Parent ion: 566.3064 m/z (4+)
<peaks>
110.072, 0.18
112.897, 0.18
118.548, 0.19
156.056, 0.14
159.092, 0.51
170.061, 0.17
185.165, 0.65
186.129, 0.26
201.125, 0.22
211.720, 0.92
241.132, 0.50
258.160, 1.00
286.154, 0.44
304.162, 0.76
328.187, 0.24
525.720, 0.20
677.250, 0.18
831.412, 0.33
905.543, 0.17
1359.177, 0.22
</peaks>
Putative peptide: WVLVDLGDVVVHVFHKDER (prob. 0.60)
Neutral mass: 2261.196 Da
Fragment matches:
<peaks>
110.072, 0.18 = immonium H
112.897, 0.18 = n/a
118.548, 0.19 = n/a
156.056, 0.14 = n/a
159.092, 0.51 = immonium W
170.061, 0.17 = n/a
185.165, 0.65 = n/a
186.129, 0.26 = n/a
201.125, 0.22 = n/a
211.720, 0.92 = n/a
241.132, 0.50 = n/a
258.160, 1.00 = a2+
286.154, 0.44 = b2+
304.162, 0.76 = y2+
328.187, 0.24 = int LVD
525.720, 0.20 = n/a
677.250, 0.18 = n/a
831.412, 0.33 = y6+
905.543, 0.17 = n/a
1359.177, 0.22 = n/a
</peaks>

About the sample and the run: The analysed material came from Bacillus subtilis subsp. subtilis str. 168. Sample details: strain: 168. The enzyme used for digestion was trypsin. Tandem mass spectra were obtained on Q Exactive.